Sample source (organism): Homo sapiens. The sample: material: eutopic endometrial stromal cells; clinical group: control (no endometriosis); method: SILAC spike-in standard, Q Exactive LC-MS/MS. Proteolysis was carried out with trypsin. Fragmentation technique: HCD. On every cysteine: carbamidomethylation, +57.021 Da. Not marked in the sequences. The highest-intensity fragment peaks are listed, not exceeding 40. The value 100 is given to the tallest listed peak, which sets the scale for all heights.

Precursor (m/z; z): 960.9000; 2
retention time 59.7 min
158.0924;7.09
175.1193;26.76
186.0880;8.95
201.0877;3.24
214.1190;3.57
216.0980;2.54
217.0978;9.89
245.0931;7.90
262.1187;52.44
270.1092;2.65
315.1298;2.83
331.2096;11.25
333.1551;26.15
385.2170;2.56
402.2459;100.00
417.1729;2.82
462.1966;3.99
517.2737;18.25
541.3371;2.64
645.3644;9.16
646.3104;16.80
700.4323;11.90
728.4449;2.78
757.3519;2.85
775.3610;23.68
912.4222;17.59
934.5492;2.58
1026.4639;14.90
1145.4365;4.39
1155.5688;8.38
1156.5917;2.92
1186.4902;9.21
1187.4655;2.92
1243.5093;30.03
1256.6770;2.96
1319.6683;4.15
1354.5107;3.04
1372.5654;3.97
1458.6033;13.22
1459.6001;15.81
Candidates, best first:
1. FNAESQGCNHEEDAGVR at M+1 [90%]
Mods: only the fixed ones | Explained intensity: 85% | Backbone bonds with an ion: 13 of 16 | Species: Homo sapiens | Stretches of unproven order: F1-N2, S5-Q6, G15-V16
Ions assigned:
158.0924: y1-NH3
175.1193: y1
186.0880: internal NA
201.0877: internal AE
216.0980: internal SQ
245.0931: b2-NH3
262.1187: b2
315.1298: internal NAE
331.2096: y3
333.1551: b3
385.2170: y4-NH3
402.2459: y4
462.1966: b4
517.2737: y5
646.3104: y6
757.3519: y7-H2O
775.3610: y7
912.4222: y8
1026.4639: y9
1145.4365: b10
1186.4902: y10
1243.5093: y11
1458.6033: y13
1459.6001: y13 iso1